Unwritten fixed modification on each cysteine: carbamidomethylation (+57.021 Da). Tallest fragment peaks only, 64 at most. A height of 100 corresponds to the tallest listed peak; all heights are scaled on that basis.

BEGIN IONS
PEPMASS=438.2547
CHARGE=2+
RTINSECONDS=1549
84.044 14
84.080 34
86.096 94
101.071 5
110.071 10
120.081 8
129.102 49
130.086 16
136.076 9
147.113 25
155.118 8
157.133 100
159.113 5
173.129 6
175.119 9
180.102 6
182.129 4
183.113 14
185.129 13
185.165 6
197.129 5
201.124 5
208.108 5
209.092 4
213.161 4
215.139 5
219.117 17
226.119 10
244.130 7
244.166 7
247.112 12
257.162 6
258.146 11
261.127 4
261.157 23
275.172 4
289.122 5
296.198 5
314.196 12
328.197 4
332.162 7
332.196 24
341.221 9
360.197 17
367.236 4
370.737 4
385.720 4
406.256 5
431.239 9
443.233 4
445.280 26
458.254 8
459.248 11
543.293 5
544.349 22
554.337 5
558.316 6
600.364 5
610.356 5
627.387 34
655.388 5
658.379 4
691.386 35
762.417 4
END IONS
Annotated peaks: 147.11 -> y1+, 261.16 -> y2+, 332.20 -> y3+, 445.28 -> y4+, 544.35 -> y5+, 691.39 -> y6+, 185.13 -> b2+, 332.16 -> b3+, 431.24 -> b4+, 129.10 -> y1-H2O+, 130.09 -> y1-NH3+, 244.13 -> y2-NH3+, 627.39 -> y6-CH4SO+, 367.24 -> b4-CH4SO+, 157.13 -> a2+, 406.26 -> precursor-CH4SO++, 185.17 -> VL-CO internal, 213.16 -> VL internal, 219.12 -> M[Oxidation]V-CO internal, 247.11 -> M[Oxidation]V internal, 261.13 -> IM[Oxidation] internal, 360.20 -> IM[Oxidation]V internal, 84.08 -> imm K-NH3, 86.10 -> imm L/I
Proposed sequence: AIM[Oxidation]VLANK
Confidence: 0.99
Mods: oxidation on M3; Molecular formula: C38H70N10O11S; Calculated monoisotopic mass: 874.4946 Da; Intensity explained: 69%; Protein: Peroxisomal nicotinamide adenine dinucleotide carrier (KIW84_063108, A0A9D4W6T9); Species: Pisum sativum; Observed mass: 874.495 Da; Order taken from the database: A1-I2

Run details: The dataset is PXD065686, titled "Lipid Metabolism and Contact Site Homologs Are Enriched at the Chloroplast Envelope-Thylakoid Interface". Sample source (organism): Lathyrus oleraceus. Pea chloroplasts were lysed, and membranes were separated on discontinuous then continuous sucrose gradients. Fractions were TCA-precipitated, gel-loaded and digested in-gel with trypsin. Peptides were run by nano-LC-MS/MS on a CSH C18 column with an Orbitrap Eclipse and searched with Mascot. Conditions of this sample: material: chloroplast membrane fraction; extract: sucrose gradient membrane fraction, in-gel tryptic digest. The proteins underwent trypsin digestion. The experiment used Orbitrap Eclipse as its mass spectrometer.